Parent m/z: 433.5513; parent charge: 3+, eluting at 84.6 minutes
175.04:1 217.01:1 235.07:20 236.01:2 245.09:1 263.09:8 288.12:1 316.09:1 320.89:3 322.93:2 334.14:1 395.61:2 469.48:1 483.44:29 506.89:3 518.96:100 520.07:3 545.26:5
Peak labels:
483.44: y8^2
518.96: y9^2
263.09: b2
235.07: a2
Leading candidate: DFAGEIEKSFR
P(correct): 90%
Next best: -
Molecular formula: C58H87N15O19 | Theoretical neutral mass: 1297.6303 Da | Share of listed intensity explained: 85% | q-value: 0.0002 | Protein: Aspartate-semialdehyde dehydrogenase (hom2, P78780) | Protein positions: 87-97 | Neutral mass: 1297.632 Da | Stretches of unproven order: D1-F2, G4-R11

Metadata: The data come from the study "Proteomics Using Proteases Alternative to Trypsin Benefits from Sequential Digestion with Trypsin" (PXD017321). organism=Schizosaccharomyces pombe OY26. Sample conditions: strain: oy26; material: whole cell lysate; extract: in-gel digest with AspN. Peptides were generated by digestion with Asp-N. Data were collected with CID fragmentation on LTQ Orbitrap Elite. Low-resolution MS/MS; allow 0.5 m/z on fragment masses.